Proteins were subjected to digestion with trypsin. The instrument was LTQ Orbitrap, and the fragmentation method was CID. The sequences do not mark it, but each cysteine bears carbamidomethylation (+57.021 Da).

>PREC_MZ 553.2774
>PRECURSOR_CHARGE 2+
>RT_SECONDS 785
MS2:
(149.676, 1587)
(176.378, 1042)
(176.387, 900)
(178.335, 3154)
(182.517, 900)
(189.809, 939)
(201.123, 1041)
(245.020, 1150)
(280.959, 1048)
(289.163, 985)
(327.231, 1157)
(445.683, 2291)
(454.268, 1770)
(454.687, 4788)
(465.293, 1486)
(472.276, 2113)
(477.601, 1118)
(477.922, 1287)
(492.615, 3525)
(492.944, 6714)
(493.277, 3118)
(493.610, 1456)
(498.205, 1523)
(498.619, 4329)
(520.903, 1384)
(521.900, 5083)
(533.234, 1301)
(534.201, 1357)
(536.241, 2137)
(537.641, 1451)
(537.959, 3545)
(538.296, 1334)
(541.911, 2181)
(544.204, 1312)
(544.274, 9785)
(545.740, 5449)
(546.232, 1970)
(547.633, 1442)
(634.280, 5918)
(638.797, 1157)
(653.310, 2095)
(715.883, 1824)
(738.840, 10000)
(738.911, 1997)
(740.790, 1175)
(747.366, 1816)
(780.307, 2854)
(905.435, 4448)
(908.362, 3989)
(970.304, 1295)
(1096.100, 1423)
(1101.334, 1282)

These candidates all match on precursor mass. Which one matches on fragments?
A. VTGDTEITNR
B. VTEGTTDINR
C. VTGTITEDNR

C, which is VTGTITEDNR.

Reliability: near certain
Annotated peaks:
| m/z | ion |
|---|---|
| 201.123 | b2 |
| 289.163 | y2 |
| 454.268 | b5-H2O |
| 472.276 | b5 |
| 533.234 | y4 |
| 544.274 | parent-H2O^2 |
| 634.280 | y5 |
| 747.366 | y6 |
| 905.435 | y8 |